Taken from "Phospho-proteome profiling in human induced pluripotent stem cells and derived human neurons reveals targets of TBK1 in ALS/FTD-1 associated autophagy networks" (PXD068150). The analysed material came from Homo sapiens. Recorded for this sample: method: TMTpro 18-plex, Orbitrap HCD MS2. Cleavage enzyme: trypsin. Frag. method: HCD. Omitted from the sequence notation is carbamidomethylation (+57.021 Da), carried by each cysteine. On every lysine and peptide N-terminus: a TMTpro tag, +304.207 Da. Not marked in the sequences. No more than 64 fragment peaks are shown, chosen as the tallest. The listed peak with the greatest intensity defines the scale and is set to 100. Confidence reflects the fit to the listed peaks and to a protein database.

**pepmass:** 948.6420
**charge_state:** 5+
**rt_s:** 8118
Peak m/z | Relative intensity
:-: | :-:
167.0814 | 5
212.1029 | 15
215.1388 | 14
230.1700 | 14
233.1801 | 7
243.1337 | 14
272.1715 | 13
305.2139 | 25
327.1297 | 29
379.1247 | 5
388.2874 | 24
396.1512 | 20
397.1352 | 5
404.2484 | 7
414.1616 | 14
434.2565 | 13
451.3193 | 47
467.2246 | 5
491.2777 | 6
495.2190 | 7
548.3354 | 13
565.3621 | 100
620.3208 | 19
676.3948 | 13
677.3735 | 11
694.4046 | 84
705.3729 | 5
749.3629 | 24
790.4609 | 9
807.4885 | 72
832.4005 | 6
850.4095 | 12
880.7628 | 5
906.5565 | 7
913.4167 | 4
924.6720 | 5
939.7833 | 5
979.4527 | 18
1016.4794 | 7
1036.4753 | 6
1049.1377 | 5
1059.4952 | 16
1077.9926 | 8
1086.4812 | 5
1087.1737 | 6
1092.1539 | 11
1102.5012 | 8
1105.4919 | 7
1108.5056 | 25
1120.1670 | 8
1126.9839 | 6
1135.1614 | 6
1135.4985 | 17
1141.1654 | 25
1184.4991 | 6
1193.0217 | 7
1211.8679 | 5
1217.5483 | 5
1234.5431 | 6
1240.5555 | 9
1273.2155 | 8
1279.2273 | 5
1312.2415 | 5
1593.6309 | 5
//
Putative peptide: EGEETEGS(+79.97)EEDDKENDKTEEM(+15.99)PNDSVLENK [probable]
Elemental formula: C167[13C]28H313N40[15N]8O82PS | Monoisotopic mass: 4738.1958 Da | Error: -4.7 ppm | Explained intensity: 66% | Bonds covered: 13 of 29 | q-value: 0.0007 | Protein: Nuclear autoantigenic sperm protein (NASP, P49321) | Species: Homo sapiens
Assignments: int. PN 212.10 | int. LE-CO 215.14 | int. LE 243.13 | whole tag 305.21 | int. PND 327.13 | y4^2+ 404.25 | int. PNDS 414.16 | b1 434.26 | y1 451.32 | b2 491.28 | y2-NH3 548.34 | y2 565.36 | b3 620.32 | y3-H2O 676.39 | y3-NH3 677.37 | y3 694.40 | b4 749.36 | y4-NH3 790.46 | y4 807.49 | b5-H2O 832.40 | b5 850.41 | y5 906.56 | b6 979.45 | b7 1036.48 | b14-H3PO4^2+ 1077.99 | b8-H3PO4 1105.49 | b14^2+ 1126.98 | b9-H3PO4 1234.54 | b12-H3PO4 1593.63